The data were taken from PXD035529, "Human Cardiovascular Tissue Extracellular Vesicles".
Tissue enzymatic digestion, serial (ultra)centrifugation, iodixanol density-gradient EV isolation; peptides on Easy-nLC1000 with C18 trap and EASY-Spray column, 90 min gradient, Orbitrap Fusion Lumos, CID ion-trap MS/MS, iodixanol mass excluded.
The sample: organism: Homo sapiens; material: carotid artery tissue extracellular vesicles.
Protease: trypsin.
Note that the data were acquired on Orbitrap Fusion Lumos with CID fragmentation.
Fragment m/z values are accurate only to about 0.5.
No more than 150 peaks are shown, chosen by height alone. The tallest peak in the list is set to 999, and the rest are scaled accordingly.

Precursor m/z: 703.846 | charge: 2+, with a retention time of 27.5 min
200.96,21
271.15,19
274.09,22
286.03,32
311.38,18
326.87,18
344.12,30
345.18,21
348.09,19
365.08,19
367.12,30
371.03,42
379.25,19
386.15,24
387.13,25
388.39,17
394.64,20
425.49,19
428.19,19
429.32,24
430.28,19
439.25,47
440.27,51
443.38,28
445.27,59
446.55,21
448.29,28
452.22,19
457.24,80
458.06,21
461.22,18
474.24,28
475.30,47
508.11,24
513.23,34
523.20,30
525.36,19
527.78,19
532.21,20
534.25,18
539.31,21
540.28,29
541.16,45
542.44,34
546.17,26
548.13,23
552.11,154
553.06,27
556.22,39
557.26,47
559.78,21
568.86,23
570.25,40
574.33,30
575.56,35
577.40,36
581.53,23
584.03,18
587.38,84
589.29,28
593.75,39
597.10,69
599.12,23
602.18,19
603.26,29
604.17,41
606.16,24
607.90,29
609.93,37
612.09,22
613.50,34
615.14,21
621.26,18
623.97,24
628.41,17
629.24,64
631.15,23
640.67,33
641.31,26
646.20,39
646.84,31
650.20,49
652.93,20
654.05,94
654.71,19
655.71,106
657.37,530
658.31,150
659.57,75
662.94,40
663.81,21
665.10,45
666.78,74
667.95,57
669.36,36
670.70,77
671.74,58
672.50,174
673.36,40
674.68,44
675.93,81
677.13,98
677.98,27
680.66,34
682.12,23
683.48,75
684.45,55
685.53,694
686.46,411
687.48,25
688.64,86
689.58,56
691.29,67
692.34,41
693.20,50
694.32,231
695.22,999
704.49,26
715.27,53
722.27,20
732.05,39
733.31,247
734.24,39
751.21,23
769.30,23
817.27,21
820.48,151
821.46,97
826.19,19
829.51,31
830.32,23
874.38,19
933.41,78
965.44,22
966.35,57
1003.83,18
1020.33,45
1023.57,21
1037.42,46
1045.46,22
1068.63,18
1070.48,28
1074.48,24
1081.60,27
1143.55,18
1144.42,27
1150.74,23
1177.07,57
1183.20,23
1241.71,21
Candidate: QEESLM[Dioxidation]PSQVVK
Estimated confidence: 40%
Lower-ranked matches: none of these - 60%
Precursor neutral mass: 1405.677 Da
Matched peaks:
* 387.13 = b3
* 457.24 = b4-NH3
* 458.06 = b4-NH3 iso1
* 474.24 = b4
* 570.25 = b5-NH3
* 587.38 = b5
* 657.37 = y6
* 658.31 = y6 iso1
* 695.22 = parent-H2O++
* 733.31 = b6-NH3
* 734.24 = b6-NH3 iso1
* 820.48 = y7
* 821.46 = y7 iso1
* 1045.46 = b9-NH3